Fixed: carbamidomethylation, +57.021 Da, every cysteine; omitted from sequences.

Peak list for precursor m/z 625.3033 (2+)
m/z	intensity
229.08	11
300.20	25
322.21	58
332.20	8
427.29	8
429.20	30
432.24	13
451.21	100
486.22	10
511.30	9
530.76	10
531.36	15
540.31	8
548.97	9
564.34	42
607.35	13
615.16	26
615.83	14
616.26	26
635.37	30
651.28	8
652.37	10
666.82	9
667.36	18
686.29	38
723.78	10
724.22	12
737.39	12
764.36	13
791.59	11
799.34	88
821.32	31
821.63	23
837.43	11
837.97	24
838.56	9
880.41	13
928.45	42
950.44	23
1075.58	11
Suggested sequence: [+27.9949]-SLAEGEALEFR (probable, 90%)
Theoretical neutral mass: 1248.5986 Da | Precursor error: -5.3 ppm | Share of listed intensity explained: 69% | Protein match: CSD domain-containing protein (AB1Y20_012360, A0AB34IQR9) | Protein positions: 129-139 | Taxon: Prymnesium parvum
Peak labels:
y3 451.21
b8 799.34
y2 322.21
b9 928.45
y4 564.34
b7 686.29
y7 821.32
y5 635.37
b4 429.20
precursor-H2O++ 616.26
b6 615.16
b3 300.20
y8 950.44
y6 764.36
b10 1075.58
b2 229.08
b5 486.22
y9++ 511.30

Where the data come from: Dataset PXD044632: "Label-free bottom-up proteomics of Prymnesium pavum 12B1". The material is from Prymnesium parvum. Experimental condition: strain: 12B1; material: lyophilized cell pellet; extract: tryptic peptides (urea/SDS lysate). Cleavage enzyme: trypsin. MS2 spectra: CID, acquired on Orbitrap Fusion. Fragment tolerance: 0.5 m/z.